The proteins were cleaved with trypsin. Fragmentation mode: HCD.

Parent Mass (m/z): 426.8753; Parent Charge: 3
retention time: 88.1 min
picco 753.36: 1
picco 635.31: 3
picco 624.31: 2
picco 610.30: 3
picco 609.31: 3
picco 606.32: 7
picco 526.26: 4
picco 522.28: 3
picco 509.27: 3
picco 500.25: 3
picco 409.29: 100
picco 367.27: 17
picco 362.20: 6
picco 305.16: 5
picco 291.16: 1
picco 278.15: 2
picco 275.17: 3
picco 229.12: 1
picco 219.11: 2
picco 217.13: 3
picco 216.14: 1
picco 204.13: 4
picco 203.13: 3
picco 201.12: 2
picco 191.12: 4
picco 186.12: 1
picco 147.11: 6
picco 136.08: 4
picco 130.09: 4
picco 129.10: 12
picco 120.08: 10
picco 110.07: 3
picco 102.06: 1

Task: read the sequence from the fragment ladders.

Precursor neutral mass is 1277.604 Da (m/z 426.8753, charge state 3+).

The y-ion series, read from the C-terminus, with a start of 19.018 (water plus a proton):
y1 147.11: +128.09 = K
y2 204.13: +57.02 = G
y3 275.17: +71.04 = A
y4 362.20: +87.03 = S
y5 509.27: +147.07 = F
y6 606.32: +97.05 = P
y7 753.36: +147.04 = M(+15.99)
MH+ - last y ion: 525.25 = a gap of unknown composition

b ions, from the N-terminus, starting at a proton (1.007):
b2 216.14: +215.13 = perhaps K + S (order unknown)
b4 526.26: +310.12 = perhaps F + Y (order unknown)

Result: <215.13><310.12>M(ox)PFSAGK, incomplete where a mass is shown.

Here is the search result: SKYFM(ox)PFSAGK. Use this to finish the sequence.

215.13 Da is SK, whose residues add up to 215.127.
310.12 Da is YF, whose residues add up to 310.132.
Calculated mass 1277.611 Da; observed 1277.604 Da.

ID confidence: good, 90%
Fragment assignments:
Imm-F	120.08
y1-H2O	129.10
y1-NH3	130.09
Imm-Y	136.08
y1	147.11
y2-H2O	186.12
y2	204.13
b2	216.14
y3	275.17
y4	362.20
y5	509.27
b4	526.26
y6	606.32
b5-CH4SO	609.31
y7	753.36